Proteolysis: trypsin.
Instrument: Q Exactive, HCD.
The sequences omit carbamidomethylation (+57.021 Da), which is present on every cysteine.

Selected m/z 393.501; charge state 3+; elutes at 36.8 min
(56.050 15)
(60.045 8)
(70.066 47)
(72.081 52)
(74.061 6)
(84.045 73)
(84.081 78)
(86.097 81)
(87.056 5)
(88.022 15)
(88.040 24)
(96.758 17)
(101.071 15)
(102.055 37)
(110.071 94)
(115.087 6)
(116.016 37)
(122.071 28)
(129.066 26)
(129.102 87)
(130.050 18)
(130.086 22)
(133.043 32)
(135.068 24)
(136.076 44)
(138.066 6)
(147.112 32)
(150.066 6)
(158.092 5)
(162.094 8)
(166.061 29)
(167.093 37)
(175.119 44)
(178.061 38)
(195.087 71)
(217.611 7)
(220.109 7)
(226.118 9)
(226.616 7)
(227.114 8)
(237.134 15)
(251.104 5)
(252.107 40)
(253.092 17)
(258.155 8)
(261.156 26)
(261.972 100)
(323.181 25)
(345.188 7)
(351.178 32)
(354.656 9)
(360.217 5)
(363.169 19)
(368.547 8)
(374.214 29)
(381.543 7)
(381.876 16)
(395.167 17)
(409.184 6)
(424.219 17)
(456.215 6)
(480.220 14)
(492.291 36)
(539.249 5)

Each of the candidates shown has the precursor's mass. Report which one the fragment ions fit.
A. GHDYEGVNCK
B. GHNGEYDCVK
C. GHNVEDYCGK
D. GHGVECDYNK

Result: D, GHGVECDYNK. Matched fragment ions of the b and y series: 3 for A, 3 for B, 3 for C and 9 for D.

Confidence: almost certain, 99%
What each peak is: 110.071 -> imm. H; 129.102 -> y1-H2O; 84.081 -> imm. K-NH3; 84.045 -> imm. E-H2O; 195.087 -> b2; 72.081 -> imm. V; 136.076 -> imm. Y; 252.107 -> b3; 167.093 -> a2; 102.055 -> imm. E; 351.178 -> b4; 147.112 -> y1; 133.043 -> imm. C(cam); 261.156 -> y2; 323.181 -> a4; 88.040 -> imm. D; 130.086 -> y1-NH3; 424.219 -> y3; 480.220 -> b5; 74.061 -> y1++; 87.056 -> imm. N; 539.249 -> y4